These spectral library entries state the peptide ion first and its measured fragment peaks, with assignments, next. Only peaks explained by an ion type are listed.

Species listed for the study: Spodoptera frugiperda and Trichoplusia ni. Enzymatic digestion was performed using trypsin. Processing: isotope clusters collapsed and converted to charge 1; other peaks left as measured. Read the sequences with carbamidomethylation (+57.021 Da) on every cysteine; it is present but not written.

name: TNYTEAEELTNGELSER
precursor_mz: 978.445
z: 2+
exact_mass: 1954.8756
mass_to_charge: [136.076,172.071,175.119,188.103,198.087,199.071,201.087,213.087,216.098,231.097,237.123,247.108,250.119,259.092,265.118,278.113,284.124,302.135,304.161,330.128,361.150,362.132,376.149,379.161,391.194,394.159,431.178,462.198,463.183,480.209,504.278,591.240,609.248,633.320,690.342,787.358,804.384,888.407,905.431,1018.515,1129.545,1147.558,1258.587,1276.600,1329.621,1347.638,1458.671,1476.679,1577.729,1740.796]
I: [24,6,27,5,5,7,6,5,100,8,6,9,5,4,15,6,4,8,7,6,9,7,9,23,20,5,3,9,9,8,21,6,4,4,21,5,24,4,51,38,9,38,8,35,5,44,6,22,22,5]
label: ["imm(Y)","internal-NG","y1","a2","b2-H2O","b2-NH3","internal-EA","internal-TE-H2O","b2","internal-TE","internal-YT-CO","internal-YT-H2O","internal-NY-CO","internal-EE","internal-YT","internal-NY","internal-TEA-H2O","internal-TEA","y2","internal-EAE","b3-H2O","b3-NH3","internal-YTE-H2O","b3","y3","internal-YTE","internal-TEAE","b4-H2O","b4-NH3","b4","y4","b5-H2O","b5","y5","y6","y7-NH3","y7","y8-NH3","y8","y9","y10-H2O","y10","y11-H2O","y11","y12-H2O","y12","y13-H2O","y13","y14","y15"]
Certainty: firm, 99%

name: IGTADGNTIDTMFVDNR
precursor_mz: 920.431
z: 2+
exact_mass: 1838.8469
mass_to_charge: [120.081,145.097,159.076,171.113,173.092,175.119,197.129,215.139,254.148,270.109,272.135,272.163,273.118,288.119,289.162,325.188,345.141,404.189,440.214,497.237,503.258,650.327,712.324,781.366,882.412,997.440,1110.524,1193.558,1211.570,1325.610,1365.615,1382.637,1497.670,1568.711]
I: [34,6,12,15,7,24,8,6,26,7,10,18,6,7,100,8,12,21,6,7,15,31,10,17,54,69,44,6,39,12,7,32,22,7]
label: ["imm(F)","internal-TA-CO","internal-GT","b2","internal-TA","y1","internal-TI-H2O","internal-TI","b3-H2O","internal-TAD-H2O","y2-NH3","b3","internal-GNT","internal-TAD","y2","b4-H2O","internal-GTAD","y3","b5-H2O","b6-H2O","y4","y5","b8-H2O","y6","y7","y8","y9","y10-H2O","y10","y11","y12-NH3","y12","y13","y14"]
Certainty: firm, 99%